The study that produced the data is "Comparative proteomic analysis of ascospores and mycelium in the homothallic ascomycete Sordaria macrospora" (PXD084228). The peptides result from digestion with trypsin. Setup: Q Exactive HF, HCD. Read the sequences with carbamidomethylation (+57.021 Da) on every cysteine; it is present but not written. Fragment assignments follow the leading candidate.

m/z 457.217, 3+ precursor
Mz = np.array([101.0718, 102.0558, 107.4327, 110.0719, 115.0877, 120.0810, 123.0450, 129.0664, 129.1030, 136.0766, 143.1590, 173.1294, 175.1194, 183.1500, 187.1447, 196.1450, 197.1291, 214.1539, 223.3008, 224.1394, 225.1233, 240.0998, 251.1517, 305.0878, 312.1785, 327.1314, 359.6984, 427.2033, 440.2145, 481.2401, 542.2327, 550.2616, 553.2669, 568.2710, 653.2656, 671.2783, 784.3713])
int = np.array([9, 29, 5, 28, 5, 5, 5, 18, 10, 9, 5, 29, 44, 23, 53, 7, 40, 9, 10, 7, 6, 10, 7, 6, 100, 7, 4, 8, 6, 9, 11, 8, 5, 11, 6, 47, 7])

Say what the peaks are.
175.1194 y1
312.1785 y2
427.2033 y3
542.2327 y4
671.2783 y5
784.3713 y6
653.2656 y5-H2O
327.1314 y5-H2O^2
224.1394 b2-H2O
225.1233 b2-NH3
481.2401 b4-H2O
568.2710 b5-H2O
101.0718 a1
214.1539 a2
102.0558 E immonium
110.0719 H immonium

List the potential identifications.
QLEQSIEDDHR (secure)